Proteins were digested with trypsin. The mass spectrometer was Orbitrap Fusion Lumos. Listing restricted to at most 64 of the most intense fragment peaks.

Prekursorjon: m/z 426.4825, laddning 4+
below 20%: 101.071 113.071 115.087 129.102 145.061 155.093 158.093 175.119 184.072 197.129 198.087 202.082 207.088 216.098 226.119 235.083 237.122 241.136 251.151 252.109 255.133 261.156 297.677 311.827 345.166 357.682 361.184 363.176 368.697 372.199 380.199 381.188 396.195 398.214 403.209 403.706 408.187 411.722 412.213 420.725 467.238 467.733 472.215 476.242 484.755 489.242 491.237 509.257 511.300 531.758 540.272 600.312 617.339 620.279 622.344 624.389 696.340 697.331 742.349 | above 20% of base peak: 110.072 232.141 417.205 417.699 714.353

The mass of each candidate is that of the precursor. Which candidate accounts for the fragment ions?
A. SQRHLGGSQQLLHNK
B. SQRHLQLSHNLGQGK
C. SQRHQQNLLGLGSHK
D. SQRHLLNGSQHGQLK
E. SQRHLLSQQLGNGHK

Best fit: A
b and y ion matches: 13 for A, 6 for B, 4 for C, 6 for D and 6 for E.

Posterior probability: 0.99
Fragment matches:
261.16  y2+
398.21  y3+
511.30  y4+
624.39  y5+
216.10  b2+
372.20  b3+
509.26  b4+
255.13  b4++
622.34  b5+
368.70  b7++
412.21  b8++
476.24  b9++
540.27  b10++
129.10  y1-H2O+
381.19  y3-NH3+
198.09  b2-H2O+
403.21  b8-H2O++
467.24  b9-H2O++
467.73  b9-NH3++
531.76  b10-NH3++
184.07  int(GGS-H2O)
202.08  int(GGS)
101.07  Imm-Q
110.07  Imm-H